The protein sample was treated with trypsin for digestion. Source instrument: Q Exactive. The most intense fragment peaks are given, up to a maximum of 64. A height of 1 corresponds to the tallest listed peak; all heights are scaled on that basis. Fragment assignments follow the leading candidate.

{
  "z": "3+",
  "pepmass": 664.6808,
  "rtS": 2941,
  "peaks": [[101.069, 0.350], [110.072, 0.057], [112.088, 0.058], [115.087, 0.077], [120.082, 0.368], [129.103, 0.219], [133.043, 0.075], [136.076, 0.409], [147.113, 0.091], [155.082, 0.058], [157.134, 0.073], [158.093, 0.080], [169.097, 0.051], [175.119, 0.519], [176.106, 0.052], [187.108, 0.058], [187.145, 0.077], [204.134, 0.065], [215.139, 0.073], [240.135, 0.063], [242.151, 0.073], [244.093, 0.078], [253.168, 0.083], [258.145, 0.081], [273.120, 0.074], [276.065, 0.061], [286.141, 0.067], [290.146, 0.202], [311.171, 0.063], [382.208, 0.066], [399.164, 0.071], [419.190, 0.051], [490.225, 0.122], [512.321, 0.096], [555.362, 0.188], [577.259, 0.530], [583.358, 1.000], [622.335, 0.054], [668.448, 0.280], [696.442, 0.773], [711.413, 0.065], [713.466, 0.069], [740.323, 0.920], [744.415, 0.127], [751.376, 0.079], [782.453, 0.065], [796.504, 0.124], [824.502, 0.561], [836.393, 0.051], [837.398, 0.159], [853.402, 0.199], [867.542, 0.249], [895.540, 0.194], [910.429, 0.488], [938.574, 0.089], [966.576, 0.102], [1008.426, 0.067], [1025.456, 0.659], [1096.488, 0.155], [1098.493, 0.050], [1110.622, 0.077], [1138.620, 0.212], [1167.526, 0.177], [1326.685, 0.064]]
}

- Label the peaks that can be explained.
  175.119 → y1 +R
290.146 → y2 +D
419.190 → y3 +E
490.225 → y4 +A
577.259 → y5 +S
740.323 → y6 +Y
853.402 → y7 +I
910.429 → y8 +G
512.321 → b4
583.358 → b5 +A
158.093 → y1-NH3
273.120 → y2-NH3
253.168 → b2-NH3
382.208 → b3-NH3
555.362 → a5
112.088 → imm. R-NH3
136.076 → imm. Y

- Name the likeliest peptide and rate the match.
  IRELAVQASNGIYSAEDR - 99%

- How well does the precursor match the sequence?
  A theoretical m/z of 664.6763 puts the error at +6.7 ppm.

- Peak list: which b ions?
  b4 and b5.

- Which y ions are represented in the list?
  y1, y2, y3, y4, y5, y6, y7 and y8.